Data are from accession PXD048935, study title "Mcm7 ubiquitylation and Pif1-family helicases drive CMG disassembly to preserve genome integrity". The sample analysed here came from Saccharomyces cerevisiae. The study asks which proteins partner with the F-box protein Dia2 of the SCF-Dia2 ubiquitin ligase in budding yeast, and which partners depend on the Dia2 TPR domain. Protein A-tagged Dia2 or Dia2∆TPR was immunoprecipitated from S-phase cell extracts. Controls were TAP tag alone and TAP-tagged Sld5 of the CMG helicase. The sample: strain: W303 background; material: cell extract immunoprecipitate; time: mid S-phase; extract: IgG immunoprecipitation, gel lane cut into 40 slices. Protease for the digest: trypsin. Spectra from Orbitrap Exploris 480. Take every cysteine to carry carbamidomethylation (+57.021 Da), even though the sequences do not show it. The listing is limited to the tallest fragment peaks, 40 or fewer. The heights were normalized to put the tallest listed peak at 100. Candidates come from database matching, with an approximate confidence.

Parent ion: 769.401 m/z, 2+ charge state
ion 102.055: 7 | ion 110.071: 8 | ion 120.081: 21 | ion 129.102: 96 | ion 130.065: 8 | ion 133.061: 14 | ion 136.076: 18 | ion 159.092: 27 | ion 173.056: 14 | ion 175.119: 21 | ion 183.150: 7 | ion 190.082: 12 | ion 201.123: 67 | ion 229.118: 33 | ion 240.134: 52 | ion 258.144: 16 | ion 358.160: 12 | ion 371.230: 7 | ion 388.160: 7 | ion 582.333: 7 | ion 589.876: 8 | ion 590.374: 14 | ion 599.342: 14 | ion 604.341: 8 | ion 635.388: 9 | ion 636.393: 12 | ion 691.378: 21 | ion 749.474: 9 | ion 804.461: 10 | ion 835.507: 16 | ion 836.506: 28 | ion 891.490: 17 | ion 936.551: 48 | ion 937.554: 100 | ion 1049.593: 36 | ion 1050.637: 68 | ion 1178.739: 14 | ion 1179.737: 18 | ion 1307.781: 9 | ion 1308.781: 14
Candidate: LDLM(+15.99)GTSISGSALTR, probable
Modifications: oxidation on M4 | Elemental formula: C63H112N18O24S | Source protein: Protein DIA2 (DIA2, Q08496) | Protein positions: 556-570
Annotated peaks: 175.119 = y1+, 604.341 = y6+, 691.378 = y7+, 804.461 = y8+, 891.490 = y9+, 229.118 = b2+, 201.123 = a2+
Further peaks fit a co-eluting peptide: DIEKITSLYALIR/2 at m/z 767.95, with 358.160 = b3+, 599.342 = b5+, 635.388 = y5+, 835.507 = y7+, 936.551 = y8+